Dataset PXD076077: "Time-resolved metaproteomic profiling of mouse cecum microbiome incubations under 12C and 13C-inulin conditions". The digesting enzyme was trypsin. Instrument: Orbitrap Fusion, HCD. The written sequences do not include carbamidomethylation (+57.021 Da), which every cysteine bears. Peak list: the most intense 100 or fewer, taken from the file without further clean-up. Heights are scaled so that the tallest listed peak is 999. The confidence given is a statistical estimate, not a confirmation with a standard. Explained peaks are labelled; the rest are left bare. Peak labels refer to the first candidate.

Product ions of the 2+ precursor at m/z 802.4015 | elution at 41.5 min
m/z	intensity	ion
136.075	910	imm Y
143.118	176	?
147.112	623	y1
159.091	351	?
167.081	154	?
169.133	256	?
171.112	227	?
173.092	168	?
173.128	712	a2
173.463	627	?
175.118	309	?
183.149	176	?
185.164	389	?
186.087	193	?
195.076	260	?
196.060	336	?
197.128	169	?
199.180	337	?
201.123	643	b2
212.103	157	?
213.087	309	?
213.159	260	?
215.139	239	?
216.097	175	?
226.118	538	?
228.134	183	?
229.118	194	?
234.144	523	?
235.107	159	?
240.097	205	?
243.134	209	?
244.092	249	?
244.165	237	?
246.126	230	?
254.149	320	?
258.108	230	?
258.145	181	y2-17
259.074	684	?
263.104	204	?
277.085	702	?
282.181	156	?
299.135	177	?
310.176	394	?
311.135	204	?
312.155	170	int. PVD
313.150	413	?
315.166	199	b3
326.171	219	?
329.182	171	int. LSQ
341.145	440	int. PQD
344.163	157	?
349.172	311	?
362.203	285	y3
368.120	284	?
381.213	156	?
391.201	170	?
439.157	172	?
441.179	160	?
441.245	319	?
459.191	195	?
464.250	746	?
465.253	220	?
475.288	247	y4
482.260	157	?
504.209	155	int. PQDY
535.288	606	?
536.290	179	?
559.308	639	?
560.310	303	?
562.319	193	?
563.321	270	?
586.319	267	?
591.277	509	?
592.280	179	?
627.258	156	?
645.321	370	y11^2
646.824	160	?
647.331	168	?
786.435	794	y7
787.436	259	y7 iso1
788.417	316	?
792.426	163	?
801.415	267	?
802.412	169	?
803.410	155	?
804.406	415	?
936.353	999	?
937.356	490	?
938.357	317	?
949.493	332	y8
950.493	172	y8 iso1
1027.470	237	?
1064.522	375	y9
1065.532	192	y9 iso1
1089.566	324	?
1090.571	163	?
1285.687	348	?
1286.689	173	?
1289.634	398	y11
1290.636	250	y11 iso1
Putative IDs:
* SLNPQDYPVDLSQK, 0.99
Formula: C70H110N18O25; Monoisotopic mass: 1602.7890 Da; Mass error: -0.3 ppm; Intensity explained: 26%; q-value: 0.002; Precursor neutral mass: 1602.788 Da; Residues the ladder does not order: S1-L2, P4-Q5, P8-D10, S12-Q13